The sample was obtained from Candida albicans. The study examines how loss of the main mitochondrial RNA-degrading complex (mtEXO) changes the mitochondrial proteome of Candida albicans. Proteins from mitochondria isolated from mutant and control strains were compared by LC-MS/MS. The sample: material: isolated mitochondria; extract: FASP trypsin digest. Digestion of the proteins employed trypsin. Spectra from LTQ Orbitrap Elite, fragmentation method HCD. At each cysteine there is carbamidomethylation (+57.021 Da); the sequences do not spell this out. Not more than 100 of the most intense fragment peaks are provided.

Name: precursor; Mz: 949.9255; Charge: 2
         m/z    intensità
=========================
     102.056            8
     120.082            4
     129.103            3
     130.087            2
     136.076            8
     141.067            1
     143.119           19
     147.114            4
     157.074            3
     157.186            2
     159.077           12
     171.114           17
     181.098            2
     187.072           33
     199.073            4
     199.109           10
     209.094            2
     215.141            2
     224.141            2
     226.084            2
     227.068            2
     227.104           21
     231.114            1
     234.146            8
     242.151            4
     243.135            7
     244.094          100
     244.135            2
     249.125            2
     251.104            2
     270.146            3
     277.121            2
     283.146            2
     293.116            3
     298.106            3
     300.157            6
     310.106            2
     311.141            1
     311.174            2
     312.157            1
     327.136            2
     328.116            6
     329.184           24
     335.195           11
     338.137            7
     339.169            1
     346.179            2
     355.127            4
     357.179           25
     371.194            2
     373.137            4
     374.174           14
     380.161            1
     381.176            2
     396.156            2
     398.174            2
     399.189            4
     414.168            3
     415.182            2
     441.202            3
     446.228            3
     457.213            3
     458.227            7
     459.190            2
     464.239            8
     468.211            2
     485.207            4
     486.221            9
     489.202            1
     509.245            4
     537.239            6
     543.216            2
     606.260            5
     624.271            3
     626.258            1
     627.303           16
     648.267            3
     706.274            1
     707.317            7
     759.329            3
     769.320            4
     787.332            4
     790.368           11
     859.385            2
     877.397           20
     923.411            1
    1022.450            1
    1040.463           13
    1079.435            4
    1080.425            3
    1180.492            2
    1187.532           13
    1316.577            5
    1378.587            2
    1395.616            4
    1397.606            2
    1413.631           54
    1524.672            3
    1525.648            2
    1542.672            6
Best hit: DAGLEPEFYSYYETSK, almost certain
Modified residues: none | Formula: C87H119N17O31 | Backbone bonds with an ion: 14 of 15 | Species: Candida albicans | Observed mass: 1897.836 Da | Stretches of unproven order: D1-A2
Peak annotations:
ion	m/z
b3	244.09
y11	1413.63
b2	187.07
b4	357.18
a4	329.18
internal-EP	227.10
y7	877.40
internal-GL-CO	143.12
internal-GL	171.11
y5	627.30
internal-PEF	374.17
y8	1040.46
y9	1187.53
a2	159.08
y6	790.37
y3	335.20
internal-EP-CO	199.11
b5	486.22
Y immonium	136.08
y4	464.24
E immonium	102.06
y2	234.15
y11²⁺	707.32
a5	458.23
internal-LE	243.14
y12	1542.67
internal-GLE	300.16
internal-PEFY	537.24
y10	1316.58
internal-PEFYSY	787.33
y11-H2O	1395.62
F immonium	120.08
y1	147.11
internal-AGL	242.15
internal-PEFYS	624.27
y12-H2O	1524.67
internal-YE	293.12
y4-H2O	446.23
y1-H2O	129.10
internal-YSY	414.17
b5-H2O	468.21
y12-NH3	1525.65
internal-YSY-H2O	396.16
internal-EF	277.12
internal-EP-H2O	209.09
b8	859.39
internal-SYYE	543.22
internal-LE-CO	215.14
internal-FYS	398.17
b3-H2O	226.08
internal-YY	327.14
internal-AGLE	371.19
internal-EF-CO	249.13
internal-FY-CO	283.15
y1-NH3	130.09
internal-YS	251.10
internal-FYS-H2O	380.16
b4-H2O	339.17
internal-FY	311.14
b9	1022.45